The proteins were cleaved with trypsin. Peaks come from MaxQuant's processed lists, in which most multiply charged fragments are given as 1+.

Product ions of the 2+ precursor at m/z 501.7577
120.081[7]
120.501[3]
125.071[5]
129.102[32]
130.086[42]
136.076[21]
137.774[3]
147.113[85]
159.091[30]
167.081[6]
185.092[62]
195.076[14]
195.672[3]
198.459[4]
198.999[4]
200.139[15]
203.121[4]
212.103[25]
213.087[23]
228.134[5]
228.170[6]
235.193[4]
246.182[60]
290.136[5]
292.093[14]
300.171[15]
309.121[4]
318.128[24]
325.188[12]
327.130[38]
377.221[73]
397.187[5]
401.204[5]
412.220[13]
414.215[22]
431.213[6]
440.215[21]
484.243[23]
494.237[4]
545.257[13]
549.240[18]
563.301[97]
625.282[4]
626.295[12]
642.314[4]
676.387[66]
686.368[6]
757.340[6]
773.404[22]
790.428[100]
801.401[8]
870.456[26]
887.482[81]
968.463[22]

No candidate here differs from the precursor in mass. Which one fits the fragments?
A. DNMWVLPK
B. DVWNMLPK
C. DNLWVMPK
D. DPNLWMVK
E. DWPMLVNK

Answer D: DPNLWMVK.

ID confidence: 0.99
Fragment assignments: y1-H2O+ at 129.102 | y1-NH3+ at 130.086 | y1+ at 147.113 | immonium W at 159.091 | a2+ at 185.092 | b2-H2O+ at 195.076 | internal NL-CO at 200.139 | internal PN at 212.103 | b2+ at 213.087 | internal NL at 228.134 | y2-H2O+ at 228.170 | y2+ at 246.182 | internal LW at 300.171 | b3-H2O+ at 309.121 | internal WM at 318.128 | internal PNL at 325.188 | b3+ at 327.130 | y3+ at 377.221 | a4+ at 412.220 | internal NLW at 414.215 | internal LWM at 431.213 | b4+ at 440.215 | internal NLWM at 545.257 | y4+ at 563.301 | b5+ at 626.295 | y5+ at 676.387 | b6+ at 757.340 | y6-NH3+ at 773.404 | y6+ at 790.428 | y7-NH3+ at 870.456 | y7+ at 887.482